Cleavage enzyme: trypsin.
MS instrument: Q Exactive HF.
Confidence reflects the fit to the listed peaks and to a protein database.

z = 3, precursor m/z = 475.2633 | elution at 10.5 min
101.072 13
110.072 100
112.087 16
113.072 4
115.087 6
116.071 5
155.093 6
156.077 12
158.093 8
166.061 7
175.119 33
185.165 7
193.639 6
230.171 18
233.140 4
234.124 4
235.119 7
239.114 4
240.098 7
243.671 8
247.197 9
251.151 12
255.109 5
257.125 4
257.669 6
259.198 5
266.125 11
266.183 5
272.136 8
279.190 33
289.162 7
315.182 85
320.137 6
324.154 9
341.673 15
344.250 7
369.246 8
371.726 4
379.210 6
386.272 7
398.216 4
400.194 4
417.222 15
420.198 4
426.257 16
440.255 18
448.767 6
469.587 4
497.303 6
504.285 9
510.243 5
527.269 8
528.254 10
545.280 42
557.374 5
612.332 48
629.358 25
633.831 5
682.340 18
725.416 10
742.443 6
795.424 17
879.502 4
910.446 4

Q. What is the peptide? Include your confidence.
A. [TMT6plex]-RQDLHQQNR
Conf.: 99%
Runners-up: nothing close

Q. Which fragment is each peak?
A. 175.119: y1, 289.162: y2, 417.222: y3, 545.280: y4, 682.340: y5, 341.673: y5++, 795.424: y6, 398.216: y6++, 910.446: y7, 386.272: b1, 193.639: b1++, 257.669: b2++, 629.358: b3, 315.182: b3++, 742.443: b4, 371.726: b4++, 879.502: b5, 440.255: b5++, 504.285: b6++, 158.093: y1-NH3, 272.136: y2-NH3, 400.194: y3-NH3, 527.269: y4-H2O, 528.254: y4-NH3, 497.303: b2-NH3, 612.332: b3-NH3, 725.416: b4-NH3, 469.587: precursor-NH3+++, 251.151: internal LH, 257.125: internal QQ, 266.125: internal HQ, 379.210: internal LHQ, 101.072: immonium Q, 110.072: immonium H, 112.087: immonium R-NH3, 230.171: tag ion

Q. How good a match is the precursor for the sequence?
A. +2.6 ppm, based on a calculated m/z of 475.2620.